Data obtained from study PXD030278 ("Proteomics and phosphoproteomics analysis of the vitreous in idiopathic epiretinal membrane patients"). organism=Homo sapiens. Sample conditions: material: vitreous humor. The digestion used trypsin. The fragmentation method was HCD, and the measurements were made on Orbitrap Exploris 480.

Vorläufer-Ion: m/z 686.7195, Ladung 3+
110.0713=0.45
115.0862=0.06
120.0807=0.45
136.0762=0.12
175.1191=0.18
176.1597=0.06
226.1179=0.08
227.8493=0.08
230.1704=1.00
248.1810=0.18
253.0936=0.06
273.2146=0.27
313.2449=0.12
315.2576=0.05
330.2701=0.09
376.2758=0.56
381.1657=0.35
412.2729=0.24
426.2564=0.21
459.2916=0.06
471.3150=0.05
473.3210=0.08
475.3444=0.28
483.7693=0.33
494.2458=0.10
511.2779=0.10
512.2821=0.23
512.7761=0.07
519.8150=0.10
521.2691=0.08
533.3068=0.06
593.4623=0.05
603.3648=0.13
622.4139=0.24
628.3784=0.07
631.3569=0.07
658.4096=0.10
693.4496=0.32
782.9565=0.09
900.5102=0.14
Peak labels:
376.2758: y1 +K[+229.1629]
475.3444: y2 +V
622.4139: y3 +F
693.4496: y4 +A
782.9565: y11²⁺
381.1657: b1 +[+229.1629]-C[+47.9847]
494.2458: b2 +L
426.2564: b3²⁺ +K[+229.1629]
483.7693: b4²⁺ +D
512.2821: b5²⁺ +G
120.0807: imm(F)
230.1704: cleaved tag
ID: [+229.1629]-C[+47.9847]LK[+229.1629]DGAGDVAFVK[+229.1629] - strong
PTMs: a TMT 6/10/11-plex tag on the N-terminus, trioxidation on C1, a TMT 6/10/11-plex tag on K3 and a TMT 6/10/11-plex tag on K13
Calculated monoisotopic mass: 2057.1436 Da
Precursor error: -3.3 ppm
Backbone bonds with an ion: 9 of 12
Protein match: Serotransferrin (TF, P02787)
Residues: 213-225
Taxon: Homo sapiens